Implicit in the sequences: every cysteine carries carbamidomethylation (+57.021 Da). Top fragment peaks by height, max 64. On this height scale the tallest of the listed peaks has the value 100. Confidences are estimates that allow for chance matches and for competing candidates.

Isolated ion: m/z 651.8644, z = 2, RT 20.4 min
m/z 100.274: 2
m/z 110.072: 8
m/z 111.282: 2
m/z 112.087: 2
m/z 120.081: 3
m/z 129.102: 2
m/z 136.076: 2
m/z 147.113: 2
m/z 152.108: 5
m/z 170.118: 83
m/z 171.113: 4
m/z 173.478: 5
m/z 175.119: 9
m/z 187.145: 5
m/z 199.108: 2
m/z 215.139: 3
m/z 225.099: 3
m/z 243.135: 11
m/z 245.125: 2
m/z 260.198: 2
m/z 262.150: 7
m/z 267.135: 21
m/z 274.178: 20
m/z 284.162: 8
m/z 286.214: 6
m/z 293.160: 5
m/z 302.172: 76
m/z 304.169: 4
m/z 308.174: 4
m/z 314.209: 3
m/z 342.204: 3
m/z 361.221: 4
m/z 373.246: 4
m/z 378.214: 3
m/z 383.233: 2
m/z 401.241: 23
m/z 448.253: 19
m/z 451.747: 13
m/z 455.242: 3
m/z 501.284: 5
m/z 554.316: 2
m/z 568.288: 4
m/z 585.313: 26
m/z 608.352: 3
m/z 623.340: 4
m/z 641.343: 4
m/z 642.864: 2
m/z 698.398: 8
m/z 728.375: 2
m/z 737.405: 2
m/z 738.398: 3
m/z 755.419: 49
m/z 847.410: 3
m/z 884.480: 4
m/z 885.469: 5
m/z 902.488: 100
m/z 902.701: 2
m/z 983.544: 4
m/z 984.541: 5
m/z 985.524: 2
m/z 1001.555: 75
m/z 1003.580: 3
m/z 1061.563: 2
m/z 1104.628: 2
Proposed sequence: SK[+86.0368]VFGLHSVSR - 0.90
Calculated monoisotopic mass: 1301.7092 Da
Mass error: +3.9 ppm
Matched intensity: 74%
Cleavages seen: 10 of 10
From protein: Dihydropyrimidinase-related protein 1 (Crmp1, P97427)
Protein positions: 486-496
Residues the ladder does not order: none
Peaks accounted for:
175.119	y1
262.150	y2
361.221	y3
448.253	y4
585.313	y5
293.160	y5^2
698.398	y6
755.419	y7
378.214	y7^2
902.488	y8
451.747	y8^2
1001.555	y9
501.284	y9^2
608.352	y10^2
302.172	b2
401.241	b3
245.125	y2-NH3
568.288	y5-NH3
737.405	y7-H2O
738.398	y7-NH3
884.480	y8-H2O
885.469	y8-NH3
983.544	y9-H2O
284.162	b2-H2O
383.233	b3-H2O
274.178	a2
373.246	a3
642.864	precursor-H2O^2
171.113	internal-GL
225.099	internal-HS
286.214	internal-K[+86.0368]V-CO
304.169	internal-VFG
308.174	internal-GLH
314.209	internal-K[+86.0368]V
455.242	internal-FGLH
110.072	imm(H)
112.087	imm(R-NH3)
120.081	imm(F)

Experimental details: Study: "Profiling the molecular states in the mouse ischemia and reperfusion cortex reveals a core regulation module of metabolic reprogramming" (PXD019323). Sample from Mus musculus. The digesting enzyme was trypsin. The fragmentation method was HCD, and the measurements were made on Q Exactive Plus.